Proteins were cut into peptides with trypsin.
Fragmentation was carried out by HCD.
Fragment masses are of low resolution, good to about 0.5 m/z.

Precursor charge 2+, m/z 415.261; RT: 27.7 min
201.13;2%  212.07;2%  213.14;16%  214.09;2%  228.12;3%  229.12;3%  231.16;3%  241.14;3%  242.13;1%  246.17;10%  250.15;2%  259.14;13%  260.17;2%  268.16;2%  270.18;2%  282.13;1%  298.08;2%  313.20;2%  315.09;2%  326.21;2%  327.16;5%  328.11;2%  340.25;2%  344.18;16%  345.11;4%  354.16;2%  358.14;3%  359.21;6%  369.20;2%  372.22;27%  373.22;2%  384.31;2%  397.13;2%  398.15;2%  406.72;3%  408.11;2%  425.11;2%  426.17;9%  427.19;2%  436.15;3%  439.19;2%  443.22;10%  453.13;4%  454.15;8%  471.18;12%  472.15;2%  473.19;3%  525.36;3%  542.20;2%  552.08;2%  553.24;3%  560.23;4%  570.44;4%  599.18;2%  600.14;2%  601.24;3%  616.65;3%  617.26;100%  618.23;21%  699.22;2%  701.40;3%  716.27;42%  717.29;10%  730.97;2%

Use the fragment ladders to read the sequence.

The precursor m/z of 415.261 at charge 2+ translates to a neutral mass of 828.507 Da.

Series: y; read from: C-terminus; start: water plus a proton (19.018):
y2 246.17: +227.15 = a gap that may be A + R, or K/Q + V, or L/I + N (this step gives no order)
y3 359.21: +113.04 = L/I
y4 473.19: +113.98 = N
y5 560.23: +87.04 = S
y6 617.26: +57.03 = G
y7 716.27: +99.01 = V
What remains between the final y ion and the whole peptide (MH+)? 113.24 = L/I

The b series goes from the N-terminus, and its starting value is a proton (1.007):
b2 213.14: +212.13 = a gap that may be D + P, or L/I + V (this step gives no order)
b3 270.18: +57.04 = G
b5 471.18: +201.00 = a gap that may be N + S (this step gives no order)
How far from the last b ion to MH+ minus water? 340.32 = a stretch of undetermined residues

From these steps alone: LVGSNL<gap 227.15>. L is written for L/I.

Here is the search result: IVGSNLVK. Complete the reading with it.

VK accounts for the 227.15 gap (calc. 227.163).
Peptide mass: 828.507 Da (calculated).

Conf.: very strong
Fragment annotation:
m/z 213.14: b2
m/z 228.12: y2-H2O
m/z 246.17: y2
m/z 270.18: b3
m/z 359.21: y3
m/z 443.22: a5
m/z 453.13: b5-H2O
m/z 454.15: b5-NH3
m/z 471.18: b5
m/z 472.15: b5 M+1
m/z 473.19: y4
m/z 560.23: y5
m/z 617.26: y6
m/z 618.23: y6 M+1
m/z 716.27: y7
m/z 717.29: y7 M+1